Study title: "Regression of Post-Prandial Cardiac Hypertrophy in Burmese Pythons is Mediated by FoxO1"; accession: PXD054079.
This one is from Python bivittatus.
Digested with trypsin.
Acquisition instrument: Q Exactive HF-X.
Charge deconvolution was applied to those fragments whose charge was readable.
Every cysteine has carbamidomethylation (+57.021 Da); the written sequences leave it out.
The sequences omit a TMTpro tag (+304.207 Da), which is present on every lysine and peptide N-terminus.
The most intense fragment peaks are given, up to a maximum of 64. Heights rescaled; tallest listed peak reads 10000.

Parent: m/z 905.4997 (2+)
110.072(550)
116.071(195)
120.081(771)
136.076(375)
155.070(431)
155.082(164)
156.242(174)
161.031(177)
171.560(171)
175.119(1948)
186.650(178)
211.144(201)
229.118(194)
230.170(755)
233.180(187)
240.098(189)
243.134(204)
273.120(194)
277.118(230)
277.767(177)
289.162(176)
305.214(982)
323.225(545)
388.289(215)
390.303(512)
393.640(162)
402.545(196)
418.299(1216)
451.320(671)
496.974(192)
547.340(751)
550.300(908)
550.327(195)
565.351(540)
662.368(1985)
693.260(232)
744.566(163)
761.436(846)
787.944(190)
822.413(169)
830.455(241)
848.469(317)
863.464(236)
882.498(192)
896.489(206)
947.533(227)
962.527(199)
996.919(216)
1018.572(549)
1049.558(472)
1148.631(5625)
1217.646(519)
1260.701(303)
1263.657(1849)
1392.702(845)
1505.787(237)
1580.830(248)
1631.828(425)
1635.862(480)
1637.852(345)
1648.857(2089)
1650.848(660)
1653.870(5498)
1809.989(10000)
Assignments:
  175.119 y1 +R
  550.300 y4 +FLD
  863.464 y7 +ALE
  962.527 y8 +V
  1049.558 y9 +S
  1148.631 y10 +V
  1263.657 y11 +N(deam)
  1392.702 y12 +E
  418.299 b1 +L
  547.340 b2 +E
  662.368 b3 +N(deam)
  761.436 b4 +V
  848.469 b5 +S
  947.533 b6 +V
  1018.572 b7 +A
  1260.701 b9 +LE
  273.120 y2-17
  830.455 b5-18
  390.303 a1
  896.489 parent-18^2+
  1809.989 parent
  229.118 internal-LD
  243.134 internal-LE
  277.118 internal-EF
  120.081 imm(F)
  305.214 tag ion
Interpretation: LEN(deam)VSVALEFLDR
Certainty: 99%
Modified residues: deamidation on N3; Calculated monoisotopic mass: 1808.9845 Da; Protein's organism: Python bivittatus; Neutral mass: 1808.985 Da; Residues whose order the peaks leave open: L8-E9, F10-D12